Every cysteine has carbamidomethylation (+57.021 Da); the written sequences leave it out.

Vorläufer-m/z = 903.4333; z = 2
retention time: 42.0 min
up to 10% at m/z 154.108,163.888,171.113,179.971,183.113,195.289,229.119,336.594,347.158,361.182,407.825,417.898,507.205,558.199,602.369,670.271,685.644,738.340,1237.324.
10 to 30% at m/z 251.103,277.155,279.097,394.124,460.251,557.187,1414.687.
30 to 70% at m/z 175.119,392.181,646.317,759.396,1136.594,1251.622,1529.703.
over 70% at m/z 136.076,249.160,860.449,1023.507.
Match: LYDYDLYTLGEVADR (confident, 99%)
Monoisotopic mass: 1804.8519 Da; Matched intensity: 93%; Bonds covered: 11 of 14; Precursor neutral mass: 1804.852 Da; Order taken from the database: L1-Y2, G10-E11, A13-D14
Fragment matches:
175.119 y1
361.182 y3
460.251 y4
646.317 y6
759.396 y7
860.449 y8
1023.507 y9
1136.594 y10
1251.622 y11
1414.687 y12
1529.703 y13
277.155 b2
392.181 b3
670.271 b5
249.160 a2
171.113 internal LG
229.119 internal DL
251.103 internal YD-CO
279.097 internal YD
394.124 internal DYD
507.205 internal DYDL
557.187 internal YDYD
136.076 immonium Y

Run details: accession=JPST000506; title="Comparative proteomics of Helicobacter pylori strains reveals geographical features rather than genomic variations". Conditions of this sample: organism: Helicobacter pylori. For digestion, trypsin was used.